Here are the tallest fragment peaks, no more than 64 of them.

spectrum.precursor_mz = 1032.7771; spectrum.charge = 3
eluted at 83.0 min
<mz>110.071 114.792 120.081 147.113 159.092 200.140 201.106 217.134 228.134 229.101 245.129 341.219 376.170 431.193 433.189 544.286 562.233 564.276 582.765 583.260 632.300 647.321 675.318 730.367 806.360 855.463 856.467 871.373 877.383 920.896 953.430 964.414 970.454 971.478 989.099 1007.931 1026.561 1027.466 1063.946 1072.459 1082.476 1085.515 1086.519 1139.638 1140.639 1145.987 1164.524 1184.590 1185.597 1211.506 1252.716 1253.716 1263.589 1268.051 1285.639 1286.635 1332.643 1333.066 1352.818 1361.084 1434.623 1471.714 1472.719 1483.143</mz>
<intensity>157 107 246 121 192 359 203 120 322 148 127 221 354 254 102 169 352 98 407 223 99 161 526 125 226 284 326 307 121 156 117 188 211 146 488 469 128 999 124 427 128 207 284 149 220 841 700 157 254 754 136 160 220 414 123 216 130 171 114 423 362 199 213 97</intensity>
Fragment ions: 564.276 -> y6; 871.373 -> y8; 1027.466 -> y10; 1164.524 -> y11; 582.765 -> y11++; 1263.589 -> y12; 632.300 -> y12++; 877.383 -> y16++; 920.896 -> y17++; 964.414 -> y18++; 1007.931 -> y19++; 1072.459 -> y20++; 1145.987 -> y21++; 1211.506 -> y22++; 1268.051 -> y23++; 1361.084 -> y25++; 1434.623 -> y26++; 1483.143 -> y27++; 989.099 -> y27+++; 229.101 -> b2; 376.170 -> b3; 433.189 -> b4; 562.233 -> b5; 675.318 -> b6; 806.360 -> b7; 953.430 -> b8; 1082.476 -> b9; 1063.946 -> b19++; 201.106 -> a2; 647.321 -> a6; 217.134 -> internal PF-CO; 245.129 -> internal PF; 431.193 -> internal PFGE; 110.071 -> imm(H); 120.081 -> imm(F); 159.092 -> imm(W)
Suggested sequence: MPFGELMFESSSSC(cam)GWVHGVC(cam)FSASGSR
Certainty: high, 99%
Modifications: carbamidomethylation on C14 and carbamidomethylation on C21
Molecular formula: C133H194N36O42S4
Precursor mass error: +2.0 ppm
Intensity explained: 67%
Order taken from the database: S13-W16, C21-F22, S23-R28
Further peaks fit a co-eluting peptide: NIILEEGKEILVGDVGQTVDDPYTTFVK, 3+, precursor 1031.54. Ions: 147.113 -> y1; 228.134 -> b2; 341.219 -> b3; 855.463 -> y7; 1085.515 -> y9; 1139.638 -> b10; 1184.590 -> y10; 1252.716 -> b11; 1285.639 -> y11

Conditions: Sample organism: Mus musculus. The study asks how loss of TNFα in muscle affects myoblast differentiation and which proteins in the TNFα pathway change. Primary myoblasts from floxed control and TNFα conditional knockout mice were differentiated for 2 days, and their nuclear and cytoplasmic proteins were profiled separately. Recorded for this sample: material: primary myoblasts; genotype: floxed control (Tnf flox); time: 2 days differentiation; extract: nuclear protein fraction. The digest was prepared with trypsin. Acquisition details: instrument Orbitrap Exploris 480, fragmentation HCD.